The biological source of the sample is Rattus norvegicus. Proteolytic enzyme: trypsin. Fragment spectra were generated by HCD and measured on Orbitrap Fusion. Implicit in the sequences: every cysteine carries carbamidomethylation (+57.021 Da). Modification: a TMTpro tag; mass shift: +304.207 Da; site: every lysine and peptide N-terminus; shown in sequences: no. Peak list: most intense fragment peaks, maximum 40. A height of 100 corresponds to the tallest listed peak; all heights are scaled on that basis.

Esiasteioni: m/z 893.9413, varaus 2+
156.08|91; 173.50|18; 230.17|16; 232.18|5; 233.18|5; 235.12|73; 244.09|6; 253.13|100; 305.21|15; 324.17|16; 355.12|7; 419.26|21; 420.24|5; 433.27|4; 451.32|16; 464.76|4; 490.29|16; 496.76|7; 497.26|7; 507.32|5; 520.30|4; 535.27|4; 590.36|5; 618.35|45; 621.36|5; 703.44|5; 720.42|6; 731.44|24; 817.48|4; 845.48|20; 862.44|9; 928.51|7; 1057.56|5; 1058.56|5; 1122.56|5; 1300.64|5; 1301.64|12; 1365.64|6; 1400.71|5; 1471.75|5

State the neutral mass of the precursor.
Using (m/z − 1.00728) × 2, the mass is 1785.868 Da.

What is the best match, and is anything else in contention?
NAQLNM[Oxidation]EQDVAPH 99%

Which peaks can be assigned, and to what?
{"253.13": "y2", "156.08": "y1", "235.12": "y2-H2O", "618.35": "b3", "731.44": "b4", "419.26": "b1", "845.48": "b5", "490.29": "b2", "324.17": "y3", "305.21": "whole tag", "928.51": "b6-CH4SO", "244.09": "int(QD)", "1058.56": "b7-CH4SO isotope", "590.36": "a3", "1300.64": "b9-CH4SO", "1057.56": "b7-CH4SO", "703.44": "a4", "817.48": "a5"}

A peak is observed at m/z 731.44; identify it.
m/z 731.44 is identified as b4, representing the first 4 residues (NAQL), charge 1+.

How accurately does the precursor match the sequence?
Theory gives m/z 893.9393; the error is then +2.2 ppm.

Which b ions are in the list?
b1, b2, b3, b4 and b5.

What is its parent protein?
Nicotinamide phosphoribosyltransferase (Nampt, Q80Z29), residues 479 to 491.